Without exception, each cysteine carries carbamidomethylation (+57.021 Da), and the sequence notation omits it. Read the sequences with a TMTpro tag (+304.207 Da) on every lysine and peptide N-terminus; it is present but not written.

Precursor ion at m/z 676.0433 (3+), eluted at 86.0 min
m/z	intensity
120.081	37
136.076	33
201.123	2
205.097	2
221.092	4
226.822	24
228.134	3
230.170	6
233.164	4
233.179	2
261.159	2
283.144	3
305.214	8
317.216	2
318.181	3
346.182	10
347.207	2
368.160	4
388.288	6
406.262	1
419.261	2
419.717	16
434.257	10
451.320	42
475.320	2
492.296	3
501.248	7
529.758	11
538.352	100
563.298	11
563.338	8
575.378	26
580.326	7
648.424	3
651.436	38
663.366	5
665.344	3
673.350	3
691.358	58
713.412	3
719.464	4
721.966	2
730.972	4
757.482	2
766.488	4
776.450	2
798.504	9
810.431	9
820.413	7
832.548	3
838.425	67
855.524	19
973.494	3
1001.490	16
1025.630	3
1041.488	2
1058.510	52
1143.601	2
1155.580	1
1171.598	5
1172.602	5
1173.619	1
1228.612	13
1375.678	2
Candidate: EEQFYGLGFLSK
ID confidence: 99%
Mods: only the fixed ones
Calculated mass: 2025.1068 Da
Backbone bonds with an ion: 11 of 11
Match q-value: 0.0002
From protein: Uncharacterized protein (Bd1319, Q6MND9)
Residues: 170-181
Peak annotations:
y1 +K 451.320
y2 +S 538.352
y3 +L 651.436
y4 +F 798.504
y5 +G 855.524
y7 +GL 1025.630
b1 +E 434.257
b2 +E 563.298
b3 +Q 691.358
b4 +F 838.425
b5 +Y 1001.490
b6 +G 1058.510
b7 +L 1171.598
b8 +G 1228.612
b9 +F 1375.678
y3-H2O^2 317.216
y5-H2O^2 419.261
b3-H2O 673.350
b4-H2O 820.413
b6-NH3 1041.488
a1 406.262
a3 663.366
a4 810.431
a5 973.494
a7 1143.601
internal-LS 201.123
internal-GF 205.097
internal-YG 221.092
internal-GLG 228.134
internal-FL-CO 233.164
internal-FL 261.159
internal-LGF 318.181
internal-FYG 368.160
imm F 120.081
imm Y 136.076
cleaved tag 305.214
b7 13C 1172.602

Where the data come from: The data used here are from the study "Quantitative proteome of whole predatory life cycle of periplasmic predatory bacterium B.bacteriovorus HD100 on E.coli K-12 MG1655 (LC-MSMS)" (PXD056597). Species sampled: Bdellovibrio bacteriovorus HD100. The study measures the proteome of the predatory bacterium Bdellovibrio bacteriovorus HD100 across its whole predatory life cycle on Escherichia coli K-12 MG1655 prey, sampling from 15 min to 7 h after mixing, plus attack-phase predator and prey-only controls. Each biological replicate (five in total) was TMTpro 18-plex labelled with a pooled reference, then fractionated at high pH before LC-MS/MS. Conditions of this sample: strain: HD100 and K-12 MG1655; material: cell pellet; genotype: wild type; medium: Ca/HEPES buffer. The peptides result from digestion with trypsin. These spectra were measured on Orbitrap Fusion Lumos.